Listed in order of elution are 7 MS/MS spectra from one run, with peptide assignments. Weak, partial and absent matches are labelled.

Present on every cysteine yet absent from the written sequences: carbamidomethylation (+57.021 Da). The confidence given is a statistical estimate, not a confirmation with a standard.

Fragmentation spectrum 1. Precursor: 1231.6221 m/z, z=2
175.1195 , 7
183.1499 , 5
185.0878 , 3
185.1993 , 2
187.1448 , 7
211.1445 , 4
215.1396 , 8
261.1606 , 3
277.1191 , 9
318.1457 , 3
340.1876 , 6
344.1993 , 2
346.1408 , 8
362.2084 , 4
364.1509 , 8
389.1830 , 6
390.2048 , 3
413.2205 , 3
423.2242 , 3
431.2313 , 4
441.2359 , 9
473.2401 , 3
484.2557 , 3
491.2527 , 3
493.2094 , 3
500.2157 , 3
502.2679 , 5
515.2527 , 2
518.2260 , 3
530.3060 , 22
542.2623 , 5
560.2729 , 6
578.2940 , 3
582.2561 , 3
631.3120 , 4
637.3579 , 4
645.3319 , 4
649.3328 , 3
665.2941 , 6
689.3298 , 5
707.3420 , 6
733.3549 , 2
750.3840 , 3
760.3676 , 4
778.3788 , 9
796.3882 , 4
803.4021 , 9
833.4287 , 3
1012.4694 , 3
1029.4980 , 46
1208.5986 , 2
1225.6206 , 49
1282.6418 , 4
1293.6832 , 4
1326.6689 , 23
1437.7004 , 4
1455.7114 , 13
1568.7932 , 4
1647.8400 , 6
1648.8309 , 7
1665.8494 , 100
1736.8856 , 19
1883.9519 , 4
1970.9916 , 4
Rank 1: TIFESFAPIETPVPESADNQLR at M+1
Probability correct: 99%
Runners-up: none close
Mods: none
Calculated monoisotopic mass: 2460.2173 Da
Backbone bonds with an ion: 15 of 21
Precursor neutral mass: 2461.230 Da (M+1 peak)
Peaks accounted for:
- 1665.8494: y15+
- 1225.6206: y11+
- 1029.4980: y9+
- 1326.6689: y12+
- 530.3060: y4+
- 1736.8856: y16+
- 1455.7114: y13+
- 277.1191: int FE
- 803.4021: y7+
- 778.3788: b7-H2O+
- 441.2359: int PIET
- 215.1396: b2+
- 364.1509: int FES
- 346.1408: int FES-H2O
- 187.1448: a2+
- 1648.8309: y15-NH3+
- 175.1195: y1+
- 340.1876: int PIE
- 560.2729: b5-H2O+
- 1647.8400: y15-H2O+
- 707.3420: b6-H2O+
- 183.1499: int PI-CO
- 637.3579: int PIETPV
- 362.2084: b3+
- 1568.7932: y14+
- 1437.7004: y13-H2O+
- 1883.9519: y17+
- 1970.9916: y18+
- 211.1445: int PI
- 645.3319: y5+
- 796.3882: b7+
- 491.2527: b4+
- 423.2242: int PVPE
- 1012.4694: y9-NH3+
- 390.2048: int IFE
- 833.4287: y15++
- 261.1606: int IF
- 473.2401: b4-H2O+
- 1208.5986: y11-NH3+
- 344.1993: b3-H2O+

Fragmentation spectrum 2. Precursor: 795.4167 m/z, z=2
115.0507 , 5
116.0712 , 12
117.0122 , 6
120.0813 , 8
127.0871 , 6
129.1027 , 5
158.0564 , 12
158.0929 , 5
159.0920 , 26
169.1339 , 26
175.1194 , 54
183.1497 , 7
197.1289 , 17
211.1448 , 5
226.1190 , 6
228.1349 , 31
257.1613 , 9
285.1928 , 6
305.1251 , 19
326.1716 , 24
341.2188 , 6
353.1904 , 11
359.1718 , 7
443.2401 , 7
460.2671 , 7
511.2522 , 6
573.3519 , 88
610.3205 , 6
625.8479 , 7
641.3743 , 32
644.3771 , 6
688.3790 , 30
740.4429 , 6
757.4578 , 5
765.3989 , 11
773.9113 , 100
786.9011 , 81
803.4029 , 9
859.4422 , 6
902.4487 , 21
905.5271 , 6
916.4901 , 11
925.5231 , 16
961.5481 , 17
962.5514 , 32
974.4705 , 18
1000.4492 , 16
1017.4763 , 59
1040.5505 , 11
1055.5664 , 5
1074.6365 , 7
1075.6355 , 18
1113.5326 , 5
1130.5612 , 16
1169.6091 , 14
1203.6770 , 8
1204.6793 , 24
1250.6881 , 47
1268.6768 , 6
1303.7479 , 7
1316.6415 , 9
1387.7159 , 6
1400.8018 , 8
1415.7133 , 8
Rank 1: [Carbamyl]-NFVNRIDDIWVR
Probability correct: 85%
Runners-up: none close
Mods: carbamylation on the N-terminus
Calculated monoisotopic mass: 1588.8110 Da
Precursor error: +4.9 ppm
Backbone bonds with an ion: 9 of 11
Precursor neutral mass: 1588.819 Da
Peaks accounted for:
- 573.3519: y4+
- 786.9011: precursor-NH3++
- 1017.4763: b8+
- 175.1194: y1+
- 688.3790: y5+
- 159.0920: W immonium
- 902.4487: b7+
- 305.1251: b2+
- 1000.4492: b8-NH3+
- 1130.5612: b9+
- 1169.6091: y9-NH3+
- 158.0564: b1+
- 916.4901: y7+
- 1316.6415: b10+
- 803.4029: y6+
- 257.1613: y2-NH3+
- 1415.7133: b11+
- 120.0813: F immonium
- 460.2671: y3+
- 443.2401: y3-NH3+
- 1387.7159: a11+
- 1268.6768: y10-NH3+
- 1113.5326: b9-NH3+
- 1055.5664: y8-NH3+
- 158.0929: y1-NH3+

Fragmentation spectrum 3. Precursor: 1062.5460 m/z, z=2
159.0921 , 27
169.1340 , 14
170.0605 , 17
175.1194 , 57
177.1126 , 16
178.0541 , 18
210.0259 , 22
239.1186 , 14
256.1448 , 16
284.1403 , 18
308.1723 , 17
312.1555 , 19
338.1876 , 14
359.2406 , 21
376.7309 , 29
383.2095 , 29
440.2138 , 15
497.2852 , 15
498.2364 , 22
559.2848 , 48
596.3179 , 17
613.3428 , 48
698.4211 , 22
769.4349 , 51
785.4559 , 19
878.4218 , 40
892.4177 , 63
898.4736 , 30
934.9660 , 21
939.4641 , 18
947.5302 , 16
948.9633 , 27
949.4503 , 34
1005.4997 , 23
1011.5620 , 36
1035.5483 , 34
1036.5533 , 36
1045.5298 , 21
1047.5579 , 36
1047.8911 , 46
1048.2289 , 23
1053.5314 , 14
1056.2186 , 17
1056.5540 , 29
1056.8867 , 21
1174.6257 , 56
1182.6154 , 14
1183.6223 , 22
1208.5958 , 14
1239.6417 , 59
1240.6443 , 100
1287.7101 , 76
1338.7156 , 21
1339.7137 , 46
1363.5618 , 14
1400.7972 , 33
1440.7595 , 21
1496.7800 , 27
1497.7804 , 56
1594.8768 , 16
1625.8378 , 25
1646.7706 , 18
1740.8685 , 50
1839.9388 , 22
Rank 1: WPVDQGTVGFSYSPIEALR at M+2
Probability correct: 90%
Runners-up: WPVDQ[Deamidated]GTVGFSYSPIEALR at M+1 5%
Mods: none
Calculated monoisotopic mass: 2121.0531 Da
Backbone bonds with an ion: 12 of 18
Precursor neutral mass: 2123.077 Da (M+2 peak)
Peaks accounted for (best match):
- 1240.6443: y11+ M+1
- 1239.6417: y11+
- 175.1194: y1+
- 1497.7804: y14+ M+1
- 1339.7137: y12+ M+1
- 1036.5533: y9+ M+1
- 1035.5483: y9+
- 383.2095: b3+
- 1496.7800: y14+
- 159.0921: W immonium
- 698.4211: y6+
- 498.2364: b4+
- 1183.6223: y10+ M+1
- 1338.7156: y12+
- 359.2406: y3+
- 785.4559: y7+
- 312.1555: int PVD
- 284.1403: b2+
- 256.1448: a2+
- 440.2138: int PVDQ
- 1182.6154: y10+

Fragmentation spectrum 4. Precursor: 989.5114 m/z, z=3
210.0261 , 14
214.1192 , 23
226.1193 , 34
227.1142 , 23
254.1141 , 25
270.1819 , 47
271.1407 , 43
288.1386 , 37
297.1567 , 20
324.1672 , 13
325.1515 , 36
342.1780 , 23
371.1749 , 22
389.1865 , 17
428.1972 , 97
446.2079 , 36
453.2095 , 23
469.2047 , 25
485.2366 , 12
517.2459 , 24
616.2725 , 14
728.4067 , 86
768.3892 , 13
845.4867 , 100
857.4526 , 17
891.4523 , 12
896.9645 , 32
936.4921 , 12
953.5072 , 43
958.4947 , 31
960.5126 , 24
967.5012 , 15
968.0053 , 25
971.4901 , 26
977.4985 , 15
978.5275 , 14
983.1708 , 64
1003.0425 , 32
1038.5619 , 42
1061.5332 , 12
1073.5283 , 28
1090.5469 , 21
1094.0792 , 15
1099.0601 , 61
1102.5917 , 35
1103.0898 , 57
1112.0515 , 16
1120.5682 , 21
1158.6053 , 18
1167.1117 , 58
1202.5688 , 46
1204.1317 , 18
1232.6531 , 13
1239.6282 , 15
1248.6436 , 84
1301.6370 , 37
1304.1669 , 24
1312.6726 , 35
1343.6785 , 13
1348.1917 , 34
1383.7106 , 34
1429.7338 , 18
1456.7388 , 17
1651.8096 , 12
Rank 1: QAAAQYEQAVLTAFREVEDSLAAVGTAR at M+1
Probability correct: 90%
Runners-up: none close
Mods: none
Calculated monoisotopic mass: 2964.4941 Da
Backbone bonds with an ion: 12 of 27
Precursor neutral mass: 2965.512 Da (M+1 peak)
Peaks accounted for:
- 845.4867: y9+
- 1248.6436: y23++
- 983.1708: precursor-H2O+++
- 1167.1117: y22++
- 1103.0898: y21++ M+1
- 953.5072: y18++
- 271.1407: b3+
- 1038.5619: y20++
- 1301.6370: b25-NH3++
- 325.1515: b4-NH3+
- 1312.6726: y24++
- 1102.5917: y21++
- 1348.1917: y25++
- 1383.7106: y26++
- 896.9645: y17++
- 1003.0425: y19++
- 254.1141: b3-NH3+
- 960.5126: y10+
- 1304.1669: y24-NH3++
- 214.1192: int AAA
- 453.2095: b5-NH3+
- 342.1780: b4+
- 1158.6053: y22-NH3++
- 1456.7388: y14-NH3+
- 1239.6282: y23-H2O++
- 1094.0792: y21-NH3++
- 616.2725: b6-NH3+
- 324.1672: b4-H2O+

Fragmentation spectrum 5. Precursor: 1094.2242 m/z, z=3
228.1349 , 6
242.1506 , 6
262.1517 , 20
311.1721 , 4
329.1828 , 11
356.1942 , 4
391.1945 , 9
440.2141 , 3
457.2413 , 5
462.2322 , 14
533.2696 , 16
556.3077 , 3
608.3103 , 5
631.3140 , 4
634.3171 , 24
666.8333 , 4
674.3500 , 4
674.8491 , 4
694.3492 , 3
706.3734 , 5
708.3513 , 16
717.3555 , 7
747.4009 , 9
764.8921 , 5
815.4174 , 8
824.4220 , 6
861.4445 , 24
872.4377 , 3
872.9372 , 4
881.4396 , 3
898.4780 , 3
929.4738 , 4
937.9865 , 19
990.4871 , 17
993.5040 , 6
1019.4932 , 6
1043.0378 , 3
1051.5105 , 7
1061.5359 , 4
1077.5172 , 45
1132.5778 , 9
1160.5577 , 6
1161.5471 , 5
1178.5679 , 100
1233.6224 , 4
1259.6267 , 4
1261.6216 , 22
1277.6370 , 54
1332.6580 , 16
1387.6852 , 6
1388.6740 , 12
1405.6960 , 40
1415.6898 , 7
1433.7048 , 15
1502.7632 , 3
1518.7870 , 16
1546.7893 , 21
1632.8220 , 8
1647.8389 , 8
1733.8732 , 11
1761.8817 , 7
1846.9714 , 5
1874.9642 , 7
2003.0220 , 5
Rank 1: AEYGSLQNRLEATITNLQVTSENLTAAESR at M+1
Probability correct: 99%
Runners-up: none close
Mods: none
Calculated monoisotopic mass: 3278.6379 Da
Backbone bonds with an ion: 20 of 29
Precursor neutral mass: 3279.651 Da (M+1 peak)
Peaks accounted for:
- 1178.5679: y11+
- 1277.6370: y12+
- 1077.5172: y10+
- 1405.6960: y13+
- 861.4445: y8+
- 634.3171: y6+
- 1261.6216: b11+
- 1546.7893: b14+
- 262.1517: y2+
- 937.9865: b17++
- 990.4871: y9+
- 1332.6580: b12+
- 708.3513: b13-H2O++
- 533.2696: y5+
- 1518.7870: y14+
- 1433.7048: b13+
- 462.2322: y4+
- 1388.6740: y13-NH3+
- 1733.8732: y16+
- 329.1828: int SLQ
- 747.4009: y7+
- 1132.5778: b10+
- 391.1945: y3+
- 1647.8389: b15+
- 815.4174: b15-H2O++
- 1632.8220: y15+
- 1415.6898: b13-H2O+
- 1761.8817: b16+
- 717.3555: b13++
- 1874.9642: b17+
- 824.4220: b15++
- 1160.5577: y11-H2O+
- 993.5040: b18-NH3++
- 242.1506: int LQ
- 1019.4932: b9+
- 1387.6852: y13-H2O+
- 228.1349: int NL
- 457.2413: int TNLQ
- 1161.5471: y11-NH3+
- 2003.0220: b18+
- 1846.9714: y17+
- 764.8921: b14-H2O++
- 929.4738: b17-NH3++
- 356.1942: int LQN
- 1259.6267: y12-H2O+
- 631.3140: b11++
- 872.9372: b16-NH3++
- 1233.6224: a11+
- 311.1721: int SLQ-H2O
- 666.8333: b12++
- 694.3492: y13-H2O++
- 872.4377: b16-H2O++
- 881.4396: b16++
- 1043.0378: b19-NH3++

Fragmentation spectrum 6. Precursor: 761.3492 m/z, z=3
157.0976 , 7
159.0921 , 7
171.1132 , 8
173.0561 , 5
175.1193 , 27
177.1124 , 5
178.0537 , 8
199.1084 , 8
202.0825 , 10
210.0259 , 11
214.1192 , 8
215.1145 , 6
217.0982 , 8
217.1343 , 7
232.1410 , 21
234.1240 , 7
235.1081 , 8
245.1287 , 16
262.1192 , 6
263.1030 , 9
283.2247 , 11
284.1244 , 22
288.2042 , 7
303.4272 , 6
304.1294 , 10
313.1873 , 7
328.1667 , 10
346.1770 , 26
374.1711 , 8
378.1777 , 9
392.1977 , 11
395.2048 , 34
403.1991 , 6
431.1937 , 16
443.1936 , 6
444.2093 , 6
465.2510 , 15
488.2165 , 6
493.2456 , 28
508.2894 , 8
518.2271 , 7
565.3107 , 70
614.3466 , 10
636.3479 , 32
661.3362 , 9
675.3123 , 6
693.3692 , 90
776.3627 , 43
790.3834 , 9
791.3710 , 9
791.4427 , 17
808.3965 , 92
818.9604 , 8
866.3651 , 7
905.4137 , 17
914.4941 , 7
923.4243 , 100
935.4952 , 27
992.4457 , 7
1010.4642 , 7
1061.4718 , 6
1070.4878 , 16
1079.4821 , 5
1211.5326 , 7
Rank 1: TPFFPADFSSNFDN[Deamidated]GAGLYGR at M+1
Probability correct: 90%
Runners-up: none close
Mods: deamidation on N14
Calculated monoisotopic mass: 2280.0124 Da
Backbone bonds with an ion: 16 of 20
Precursor neutral mass: 2281.026 Da (M+1 peak)
Peaks accounted for:
- 923.4243: b8+
- 808.3965: y8+
- 693.3692: y7+
- 565.3107: y5+
- 776.3627: b7+
- 395.2048: y3+
- 636.3479: y6+
- 493.2456: b4+
- 175.1193: y1+
- 346.1770: b3+
- 284.1244: int PAD
- 232.1410: y2+
- 905.4137: b8-H2O+
- 245.1287: int PF
- 431.1937: int FPAD
- 1070.4878: y10+
- 465.2510: a4+
- 392.1977: int PFF
- 202.0825: int SN
- 328.1667: b3-H2O+
- 378.1777: y3-NH3+
- 661.3362: b6+
- 263.1030: int DF
- 791.3710: y8-NH3+
- 199.1084: b2+
- 217.0982: int FS-H2O
- 235.1081: int FS
- 171.1132: a2+
- 508.2894: y4+
- 234.1240: int NF-CO
- 1211.5326: b11+
- 1010.4642: b9+
- 217.1343: int PF-CO
- 992.4457: b9-H2O+
- 518.2271: int PADFS
- 262.1192: int NF
- 675.3123: int PFFPAD
- 215.1145: y2-NH3+
- 1079.4821: b10-H2O+
- 173.0561: int N[Deamidated]G

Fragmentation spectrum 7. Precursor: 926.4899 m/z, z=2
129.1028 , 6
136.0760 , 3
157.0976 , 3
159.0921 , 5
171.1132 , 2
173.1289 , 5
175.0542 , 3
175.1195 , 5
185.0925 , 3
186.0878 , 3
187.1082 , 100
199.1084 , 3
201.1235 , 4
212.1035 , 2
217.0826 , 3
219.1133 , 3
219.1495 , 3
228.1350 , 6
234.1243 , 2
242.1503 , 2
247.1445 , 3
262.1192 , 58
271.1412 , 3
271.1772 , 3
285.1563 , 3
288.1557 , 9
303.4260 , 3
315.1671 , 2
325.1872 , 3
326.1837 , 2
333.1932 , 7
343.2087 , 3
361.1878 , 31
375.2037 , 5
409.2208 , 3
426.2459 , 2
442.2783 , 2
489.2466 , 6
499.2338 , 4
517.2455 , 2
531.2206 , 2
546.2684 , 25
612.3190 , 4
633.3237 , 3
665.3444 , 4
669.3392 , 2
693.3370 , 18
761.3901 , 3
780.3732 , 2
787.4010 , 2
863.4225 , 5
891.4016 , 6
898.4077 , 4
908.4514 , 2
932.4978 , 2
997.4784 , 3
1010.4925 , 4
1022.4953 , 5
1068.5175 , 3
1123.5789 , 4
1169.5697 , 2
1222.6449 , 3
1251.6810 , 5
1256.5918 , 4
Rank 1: [Carbamyl]-MIQTLVIFGASGDLTSR
Probability correct: 40%
Runners-up: none close
Precursor neutral mass: 1850.965 Da
Peaks accounted for:
- 489.2466: a4+
- 175.1195: y1+
- 863.4225: y9+
- 612.3190: b5-H2O+
- 1123.5789: y11+
- 1010.4925: y10+
- 499.2338: b4-H2O+
- 1222.6449: y12+
- 175.0542: b1+
- 517.2455: b4+

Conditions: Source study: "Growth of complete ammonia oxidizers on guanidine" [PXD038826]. Derived from Candidatus Nitrospira inopinata. The peptides come from proteins digested with trypsin. Instrument and fragmentation method: Q Exactive HF, HCD.